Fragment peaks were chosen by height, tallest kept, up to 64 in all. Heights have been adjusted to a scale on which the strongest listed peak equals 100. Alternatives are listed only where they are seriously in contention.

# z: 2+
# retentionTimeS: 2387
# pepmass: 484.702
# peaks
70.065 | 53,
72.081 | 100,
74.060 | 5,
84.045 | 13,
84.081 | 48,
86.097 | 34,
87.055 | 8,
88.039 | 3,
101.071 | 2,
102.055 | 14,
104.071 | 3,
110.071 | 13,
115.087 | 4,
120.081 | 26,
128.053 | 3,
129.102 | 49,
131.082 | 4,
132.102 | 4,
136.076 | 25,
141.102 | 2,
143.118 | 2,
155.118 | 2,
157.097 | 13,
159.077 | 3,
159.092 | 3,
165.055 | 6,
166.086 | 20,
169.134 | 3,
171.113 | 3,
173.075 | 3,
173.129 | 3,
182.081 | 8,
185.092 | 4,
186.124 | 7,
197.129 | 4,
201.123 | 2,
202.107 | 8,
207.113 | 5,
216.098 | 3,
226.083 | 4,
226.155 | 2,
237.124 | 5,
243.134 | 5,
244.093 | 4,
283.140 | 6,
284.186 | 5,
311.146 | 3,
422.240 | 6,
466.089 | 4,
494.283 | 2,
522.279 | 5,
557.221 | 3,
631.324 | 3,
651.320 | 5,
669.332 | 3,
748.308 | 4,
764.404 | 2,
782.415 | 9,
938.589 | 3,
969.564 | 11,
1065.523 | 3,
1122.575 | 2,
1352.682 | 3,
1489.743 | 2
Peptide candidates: {"PCNECGKAF": "45%"}
Explained peaks:
mz,ion
70.07,imm(P)
84.08,imm(K-NH3)
120.08,imm(F)
166.09,y(1)
102.06,imm(E)
84.05,imm(E-H2O)
87.06,imm(N)
422.24,y(4)
237.12,y(2)
173.08,a(2)

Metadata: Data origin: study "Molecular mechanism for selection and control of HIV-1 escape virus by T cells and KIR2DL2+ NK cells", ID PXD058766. Species in the dataset: Homo sapiens and Human immunodeficiency virus 1. Recorded for this sample: strain: CD4.221-C*12:02; material: B lymphoblastoid cells; treatment: HIV-1 NL4-3 PolV472A infection; genotype: virus Pol V472A mutant; time: 3 days post infection; extract: HLA class I peptides (W6/32 immunoprecipitation); fraction: even fraction pool. The samples were not digested with a protease. The measurements were made on Q Exactive HF.